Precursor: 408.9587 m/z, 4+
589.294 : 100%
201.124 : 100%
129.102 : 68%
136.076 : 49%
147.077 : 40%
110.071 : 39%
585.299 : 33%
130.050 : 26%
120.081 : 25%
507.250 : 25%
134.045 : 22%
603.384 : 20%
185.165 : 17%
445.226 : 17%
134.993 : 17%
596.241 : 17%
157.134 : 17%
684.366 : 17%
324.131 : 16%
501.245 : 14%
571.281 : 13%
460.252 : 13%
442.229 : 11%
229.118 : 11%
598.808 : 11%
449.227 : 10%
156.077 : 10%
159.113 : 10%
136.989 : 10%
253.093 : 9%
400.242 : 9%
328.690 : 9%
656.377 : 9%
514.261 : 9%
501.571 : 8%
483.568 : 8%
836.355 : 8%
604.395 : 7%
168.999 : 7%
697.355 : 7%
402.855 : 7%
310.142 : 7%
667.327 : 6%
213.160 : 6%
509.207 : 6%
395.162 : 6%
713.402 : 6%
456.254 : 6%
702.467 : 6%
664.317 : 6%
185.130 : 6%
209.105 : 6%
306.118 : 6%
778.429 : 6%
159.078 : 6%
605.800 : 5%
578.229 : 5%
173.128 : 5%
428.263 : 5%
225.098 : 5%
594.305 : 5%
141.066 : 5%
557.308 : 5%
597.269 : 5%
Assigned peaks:
136.08 → imm. Y
147.08 → y1
110.07 → imm. H
585.30 → y4
130.05 → y1-NH3
120.08 → imm. F
507.25 → y13+++
445.23 → y11+++
157.13 → a2
324.13 → internal-ADH
598.81 → y10++
483.57 → y12+++
310.14 → y2
667.33 → y11++
713.40 → y5
185.13 → b2
778.43 → internal-PNKKFY
Hits: {"LADHANSPNKKFYQ": "near certain"}
Chemical formula: C73H109N21O22; Error: +0.1 ppm; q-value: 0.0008; From protein: Trifunctional enzyme subunit alpha, mitochondrial (HADHA, P40939); Residues the ladder does not order: A5-N9, K11-F12

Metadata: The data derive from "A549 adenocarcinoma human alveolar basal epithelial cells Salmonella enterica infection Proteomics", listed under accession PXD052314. Species in the dataset: Escherichia coli and Homo sapiens. These are peptides measured without any protease digest. Run on Orbitrap Exploris 480, fragmented with HCD.